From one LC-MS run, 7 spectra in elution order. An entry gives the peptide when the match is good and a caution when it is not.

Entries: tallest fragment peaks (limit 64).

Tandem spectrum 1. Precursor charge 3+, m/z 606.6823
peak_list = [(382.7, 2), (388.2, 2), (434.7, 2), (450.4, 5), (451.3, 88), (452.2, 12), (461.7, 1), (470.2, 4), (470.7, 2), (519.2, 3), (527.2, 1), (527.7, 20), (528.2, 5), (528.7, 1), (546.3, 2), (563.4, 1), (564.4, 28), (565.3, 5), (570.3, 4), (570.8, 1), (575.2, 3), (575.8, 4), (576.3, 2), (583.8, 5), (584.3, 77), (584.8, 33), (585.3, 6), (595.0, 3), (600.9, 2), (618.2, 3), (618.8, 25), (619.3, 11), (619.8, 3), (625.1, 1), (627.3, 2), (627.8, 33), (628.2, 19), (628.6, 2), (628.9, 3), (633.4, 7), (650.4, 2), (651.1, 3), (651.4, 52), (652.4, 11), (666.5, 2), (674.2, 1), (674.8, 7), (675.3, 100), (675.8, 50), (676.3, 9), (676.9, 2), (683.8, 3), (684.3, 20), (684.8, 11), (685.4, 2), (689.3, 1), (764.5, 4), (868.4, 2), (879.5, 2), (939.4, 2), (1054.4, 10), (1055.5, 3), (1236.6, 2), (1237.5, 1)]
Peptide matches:
1) (tmtpro)-TSNFNADISLK(tmtpro) (very strong)
Precursor error: +3.9 ppm
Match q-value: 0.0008
What each peak is: y1+ +K(tmtpro) (451.3); y2+ +L (564.4); y3+ +S (651.4); y4+ +I (764.5); b6++ (470.2); b7+ +D (1054.4); b7++ (527.7); b8++ +I (584.3); b9++ +S (627.8); b10++ +L (684.3); y2-H2O+ (546.3); y3-H2O+ (633.4); b8-H2O++ (575.2); b9-H2O++ (618.8); b10-H2O++ (675.3); y1+ M+1 (452.2); y2+ M+1 (565.3); y3+ M+1 (652.4); b7+ M+1 (1055.5)

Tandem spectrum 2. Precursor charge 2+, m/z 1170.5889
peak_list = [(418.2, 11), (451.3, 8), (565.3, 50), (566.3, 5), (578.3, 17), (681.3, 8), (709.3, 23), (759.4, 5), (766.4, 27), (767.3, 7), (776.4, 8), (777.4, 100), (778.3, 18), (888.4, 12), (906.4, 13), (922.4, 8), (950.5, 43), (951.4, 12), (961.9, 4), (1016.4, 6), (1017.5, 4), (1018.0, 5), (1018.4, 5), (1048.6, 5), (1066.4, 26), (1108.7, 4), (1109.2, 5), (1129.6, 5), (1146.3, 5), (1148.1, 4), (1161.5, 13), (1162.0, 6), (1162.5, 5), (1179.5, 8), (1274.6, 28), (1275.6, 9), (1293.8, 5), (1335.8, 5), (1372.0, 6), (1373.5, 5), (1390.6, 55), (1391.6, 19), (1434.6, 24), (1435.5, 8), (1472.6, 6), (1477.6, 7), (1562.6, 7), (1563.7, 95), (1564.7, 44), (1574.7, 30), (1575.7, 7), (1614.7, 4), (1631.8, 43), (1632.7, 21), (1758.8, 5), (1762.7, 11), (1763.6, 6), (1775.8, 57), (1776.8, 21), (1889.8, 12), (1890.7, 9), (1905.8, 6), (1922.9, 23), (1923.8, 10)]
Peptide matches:
1) (tmtpro)-LC(cam)MGPSPNLC(cam)EPN(deam)NK(tmtpro) (strong)
Precursor error: +2.7 ppm
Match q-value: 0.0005
What each peak is: y1+ +K(tmtpro) (451.3); y2+ +N (565.3); y4+ +PN(deam) (777.4); y5+ +E (906.4); y6+ +C(cam) (1066.4); y7+ +L (1179.5); y9+ +PN (1390.6); y10+ +S (1477.6); y11+ +P (1574.7); y12+ +G (1631.8); y13+ +M (1762.7); y14+ +C(cam) (1922.9); y14++ (961.9); b1+ +(tmtpro)-L (418.2); b2+ +C(cam) (578.3); b3+ +M (709.3); b4+ +G (766.4); b6+ +PS (950.5); b9+ +PNL (1274.6); b10+ +C(cam) (1434.6); b11+ +E (1563.7); b13+ +PN(deam) (1775.8); b14+ +N (1889.8); y4-H2O+ (759.4); y5-H2O+ (888.4); y6-H2O+ (1048.6); y12-NH3+ (1614.7); y14-NH3+ (1905.8); b13-NH3+ (1758.8); a3+ (681.3); a6+ (922.4); y2+ M+1 (566.3); b4+ M+1 (767.3); y4+ M+1 (778.3); b6+ M+1 (951.4); y9+ M+1 (1391.6); b10+ M+1 (1435.5); b11+ M+1 (1564.7); y11+ M+1 (1575.7); y12+ M+1 (1632.7); y13+ M+1 (1763.6); b13+ M+1 (1776.8); b14+ M+1 (1890.7); y14+ M+1 (1923.8)

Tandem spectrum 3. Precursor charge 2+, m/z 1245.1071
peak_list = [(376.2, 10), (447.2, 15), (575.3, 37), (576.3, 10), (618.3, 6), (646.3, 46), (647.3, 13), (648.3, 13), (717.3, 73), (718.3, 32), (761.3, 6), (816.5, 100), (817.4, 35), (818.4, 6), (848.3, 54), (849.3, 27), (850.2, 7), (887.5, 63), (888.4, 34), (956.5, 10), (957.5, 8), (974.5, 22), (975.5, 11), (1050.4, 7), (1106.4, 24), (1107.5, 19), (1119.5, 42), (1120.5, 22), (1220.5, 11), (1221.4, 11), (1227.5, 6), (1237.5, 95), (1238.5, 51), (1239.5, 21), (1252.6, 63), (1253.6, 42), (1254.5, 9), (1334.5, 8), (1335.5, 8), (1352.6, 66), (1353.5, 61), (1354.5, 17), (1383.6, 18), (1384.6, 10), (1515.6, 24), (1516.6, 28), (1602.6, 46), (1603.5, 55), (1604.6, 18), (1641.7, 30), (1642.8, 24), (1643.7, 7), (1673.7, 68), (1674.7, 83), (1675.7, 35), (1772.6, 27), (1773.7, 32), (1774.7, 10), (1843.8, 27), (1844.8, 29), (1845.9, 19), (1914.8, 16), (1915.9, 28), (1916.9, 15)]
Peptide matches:
1) (tmtpro)-AAQAAVASYN(deam)MGSNSLYYFR (moderate)
2) (tmtpro)-AAQAAVASYNMGSN(deam)SLYYFR (very weak)
What each peak is (best match): y4+ (648.3); y5+ +L (761.3); y6+ +S (848.3); y9+ +GSN (1106.4); y10+ +M (1237.5); y11+ +N(deam) (1352.6); y12+ +Y (1515.6); y13+ +S (1602.6); y14+ +A (1673.7); y15+ +V (1772.6); y16+ +A (1843.8); y17+ +A (1914.8); b1+ +(tmtpro)-A (376.2); b2+ +A (447.2); b3+ +Q (575.3); b4+ +A (646.3); b5+ +A (717.3); b6+ +V (816.5); b7+ +A (887.5); b8+ +S (974.5); b10+ +YN(deam) (1252.6); b11+ +M (1383.6); b14+ +GSN (1641.7); y10-NH3+ (1220.5); y11-H2O+ (1334.5); y11-NH3+ (1335.5); b8-H2O+ (956.5); b9-H2O+ (1119.5); a4+ (618.3); b3+ M+1 (576.3); b4+ M+1 (647.3); b5+ M+1 (718.3); b6+ M+1 (817.4); y6+ M+1 (849.3); b7+ M+1 (888.4); b8+ M+1 (975.5); y9+ M+1 (1107.5); y10+ M+1 (1238.5); b10+ M+1 (1253.6); y11+ M+1 (1353.5); b11+ M+1 (1384.6); y12+ M+1 (1516.6); y13+ M+1 (1603.5); b14+ M+1 (1642.8); y14+ M+1 (1674.7); y15+ M+1 (1773.7); y16+ M+1 (1844.8)

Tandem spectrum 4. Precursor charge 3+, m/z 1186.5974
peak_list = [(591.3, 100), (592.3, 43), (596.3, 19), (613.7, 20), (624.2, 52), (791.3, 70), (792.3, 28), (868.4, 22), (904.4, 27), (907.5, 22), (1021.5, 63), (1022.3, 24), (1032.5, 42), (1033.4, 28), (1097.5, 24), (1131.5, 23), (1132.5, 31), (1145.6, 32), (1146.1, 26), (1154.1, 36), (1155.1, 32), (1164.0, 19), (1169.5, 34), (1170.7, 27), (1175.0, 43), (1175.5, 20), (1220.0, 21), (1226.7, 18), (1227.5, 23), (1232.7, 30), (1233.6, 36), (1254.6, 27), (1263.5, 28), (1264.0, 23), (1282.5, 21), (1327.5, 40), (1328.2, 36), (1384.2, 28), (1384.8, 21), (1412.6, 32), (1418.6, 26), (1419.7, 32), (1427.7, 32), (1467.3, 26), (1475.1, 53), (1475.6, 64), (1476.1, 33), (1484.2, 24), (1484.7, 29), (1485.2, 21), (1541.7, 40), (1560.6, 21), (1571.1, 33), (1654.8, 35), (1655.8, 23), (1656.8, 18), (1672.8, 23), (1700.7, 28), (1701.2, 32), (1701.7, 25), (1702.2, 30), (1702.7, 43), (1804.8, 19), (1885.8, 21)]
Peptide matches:
1) (tmtpro)-LTGYETQEGEFLMVNN(deam)GHTVQISLPSTMR (moderate)
2) (tmtpro)-LTGYETQEGEFLMVN(deam)NGHTVQISLPSTMR (very weak)
What each peak is (best match): y5+ (591.3); y7+ +SL (791.3); y8+ +I (904.4); y9+ +Q (1032.5); y10+ +V (1131.5); y11+ +T (1232.7); y14+ +N(deam)GH (1541.7); y17+ +MVN (1885.8); y28++ (1571.1); b5+ (868.4); b7+ +TQ (1097.5); b8+ +E (1226.7); b8++ (613.7); b10+ +GE (1412.6); b12+ +FL (1672.8); b18++ (1164.0); b20++ +TV (1263.5); b21++ +Q (1327.5); b22++ +I (1384.2); b23++ +S (1427.7); b24++ +L (1484.7); b12-H2O+ (1654.8); b20-H2O++ (1254.6); b23-H2O++ (1418.6); b24-H2O++ (1475.1); y5+ M+1 (592.3); y7+ M+1 (792.3); y9+ M+1 (1033.4)

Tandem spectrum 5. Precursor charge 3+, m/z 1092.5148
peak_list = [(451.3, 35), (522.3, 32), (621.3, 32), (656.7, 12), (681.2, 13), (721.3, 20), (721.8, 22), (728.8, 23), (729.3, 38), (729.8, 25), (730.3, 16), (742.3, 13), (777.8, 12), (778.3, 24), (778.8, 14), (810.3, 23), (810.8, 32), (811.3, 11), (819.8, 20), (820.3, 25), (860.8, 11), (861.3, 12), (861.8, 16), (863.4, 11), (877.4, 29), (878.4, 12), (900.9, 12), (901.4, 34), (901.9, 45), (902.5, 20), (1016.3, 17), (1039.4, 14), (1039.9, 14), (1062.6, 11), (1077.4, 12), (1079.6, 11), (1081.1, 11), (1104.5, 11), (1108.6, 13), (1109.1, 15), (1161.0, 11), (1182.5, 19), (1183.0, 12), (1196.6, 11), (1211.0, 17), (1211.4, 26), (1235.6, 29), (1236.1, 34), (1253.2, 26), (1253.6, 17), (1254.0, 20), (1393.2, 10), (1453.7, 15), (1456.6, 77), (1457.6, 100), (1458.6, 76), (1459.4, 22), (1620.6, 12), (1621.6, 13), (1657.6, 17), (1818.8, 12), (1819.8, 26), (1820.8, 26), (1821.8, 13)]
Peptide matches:
1) (tmtpro)-DFNPVC(cam)GTDMITYPNEC(cam)TLC(cam)MK(tmtpro) with an M+1 precursor (moderate)
2) (tmtpro)-DFNPVC(cam)GTDMITYPN(deam)EC(cam)TLC(cam)MK(tmtpro) (very weak)
What each peak is (best match): y1+ +K(tmtpro) (451.3); y3+ +C(cam)M (742.3); y9+ (1456.6); y9++ (729.3); y10++ +Y (810.8); y11++ +T (861.3); b3+ +(tmtpro)-DFN (681.2); b4+ +P (778.3); b5+ +V (877.4); b11++ (777.8); b13+ +TY (1818.8); b18++ (1211.0); b7-NH3+ (1077.4); b13-H2O++ (900.9); b5+ M+1 (878.4)

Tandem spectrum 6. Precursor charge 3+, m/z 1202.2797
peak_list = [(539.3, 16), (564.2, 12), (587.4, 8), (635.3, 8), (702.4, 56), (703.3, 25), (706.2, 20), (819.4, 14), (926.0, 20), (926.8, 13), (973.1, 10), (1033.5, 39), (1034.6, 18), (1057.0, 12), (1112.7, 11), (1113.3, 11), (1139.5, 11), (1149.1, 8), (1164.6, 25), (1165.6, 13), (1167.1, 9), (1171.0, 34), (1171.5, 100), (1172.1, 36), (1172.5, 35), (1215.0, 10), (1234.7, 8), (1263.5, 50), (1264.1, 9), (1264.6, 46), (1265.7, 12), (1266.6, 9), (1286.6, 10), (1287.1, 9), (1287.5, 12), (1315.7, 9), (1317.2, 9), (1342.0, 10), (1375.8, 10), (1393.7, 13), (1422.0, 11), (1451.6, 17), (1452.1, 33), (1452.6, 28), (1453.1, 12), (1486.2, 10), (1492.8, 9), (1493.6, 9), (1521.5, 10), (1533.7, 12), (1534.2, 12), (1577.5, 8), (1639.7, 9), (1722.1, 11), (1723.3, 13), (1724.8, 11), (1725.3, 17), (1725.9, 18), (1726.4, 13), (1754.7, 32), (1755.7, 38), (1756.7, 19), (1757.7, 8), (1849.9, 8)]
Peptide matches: no reliable match

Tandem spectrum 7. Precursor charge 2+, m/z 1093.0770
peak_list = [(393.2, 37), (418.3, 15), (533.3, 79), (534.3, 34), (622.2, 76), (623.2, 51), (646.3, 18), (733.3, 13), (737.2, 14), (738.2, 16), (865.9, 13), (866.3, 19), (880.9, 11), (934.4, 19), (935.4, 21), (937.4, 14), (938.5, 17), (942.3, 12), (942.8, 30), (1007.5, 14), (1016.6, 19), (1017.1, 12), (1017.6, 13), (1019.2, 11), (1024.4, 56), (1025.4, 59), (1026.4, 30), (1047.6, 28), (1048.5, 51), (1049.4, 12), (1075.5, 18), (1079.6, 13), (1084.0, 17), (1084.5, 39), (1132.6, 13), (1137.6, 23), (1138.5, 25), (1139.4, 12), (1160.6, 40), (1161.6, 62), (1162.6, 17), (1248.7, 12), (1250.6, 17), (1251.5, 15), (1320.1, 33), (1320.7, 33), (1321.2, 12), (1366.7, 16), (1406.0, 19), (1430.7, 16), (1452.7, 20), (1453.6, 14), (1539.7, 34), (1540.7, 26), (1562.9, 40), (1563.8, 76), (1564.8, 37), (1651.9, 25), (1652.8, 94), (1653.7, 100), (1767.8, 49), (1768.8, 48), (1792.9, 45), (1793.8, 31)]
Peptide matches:
1) (tmtpro)-IDLSSN(deam)LISSIDNDAFR (moderate)
What each peak is: y3+ +AFR (393.2); y5+ +ND (622.2); y6+ +D (737.2); y8+ +SI (937.4); y9+ +S (1024.4); y10+ +I (1137.6); y11+ +L (1250.6); y13+ +SN(deam) (1452.7); y14+ +S (1539.7); y15+ +L (1652.8); y16+ +D (1767.8); b1+ +(tmtpro)-I (418.3); b2+ +D (533.3); b3+ +L (646.3); b4+ +S (733.3); b6+ +SN(deam) (935.4); b7+ +L (1048.5); b8+ +I (1161.6); b9+ +S (1248.7); b12+ +SID (1563.8); b14+ +ND (1792.9); b11-H2O+ (1430.7); precursor-H2O++ (1084.0); b2+ M+1 (534.3); b7+ M+1 (1049.4); b8+ M+1 (1162.6); y11+ M+1 (1251.5); y13+ M+1 (1453.6); y14+ M+1 (1540.7); b12+ M+1 (1564.8); y15+ M+1 (1653.7); y16+ M+1 (1768.8); b14+ M+1 (1793.8)

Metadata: Sampled organism(s): Macaca mulatta. Sample details: run type: fraction series; material: seminal fluid; mixed conditions: pre-THC, moderate THC, heavy THC and post-discontinuation samples plus pooled reference. The peptides result from digestion with trypsin. MS instrument: Orbitrap Fusion. Fragment masses are of low resolution, good to about 0.5 m/z.